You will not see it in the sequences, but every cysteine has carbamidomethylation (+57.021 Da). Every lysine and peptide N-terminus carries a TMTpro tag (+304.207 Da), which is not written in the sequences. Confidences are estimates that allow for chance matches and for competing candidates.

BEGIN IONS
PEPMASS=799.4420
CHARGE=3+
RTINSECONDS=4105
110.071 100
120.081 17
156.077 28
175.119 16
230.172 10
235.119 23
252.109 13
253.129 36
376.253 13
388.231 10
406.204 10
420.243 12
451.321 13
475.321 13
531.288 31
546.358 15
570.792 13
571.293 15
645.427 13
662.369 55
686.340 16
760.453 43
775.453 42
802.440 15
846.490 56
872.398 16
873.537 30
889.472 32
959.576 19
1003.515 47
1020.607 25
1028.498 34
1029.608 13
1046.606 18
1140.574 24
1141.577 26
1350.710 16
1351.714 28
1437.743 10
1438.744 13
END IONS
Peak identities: imm(H) (110.071), y1 (175.119), int. HN (252.109), b1 (420.243), y5 (531.288), y11²⁺ (570.792), y11²⁺ M+1 (571.293), b3 (662.369), b4 (775.453), y8 (802.440), b5 (846.490), y9 (889.472), b6 (959.576), y10 (1003.515), b7 (1046.606), y11 (1140.574), y11 M+1 (1141.577), y13 (1350.710), y14 (1437.743), y14 M+1 (1438.744)
Suggested sequence: DLELALSPIHNSSALPTTGR, 99%
Mods: only the fixed ones; Formula: C98[13C]7H175N27[15N]2O34; Monoisotopic mass: 2395.3032 Da; Precursor error: +0.4 ppm; Share of listed intensity explained: 58%; Bonds covered: 12 of 19; Protein: Serine/threonine-protein kinase greatwall (MASTL, Q96GX5); Position in protein: 364-383; Organism: Homo sapiens; Measured neutral mass: 2395.304 Da

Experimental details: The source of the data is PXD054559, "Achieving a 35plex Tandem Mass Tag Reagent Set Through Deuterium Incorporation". Organism(s): Homo sapiens. Digestion of the proteins employed trypsin. Method used for fragmentation: HCD.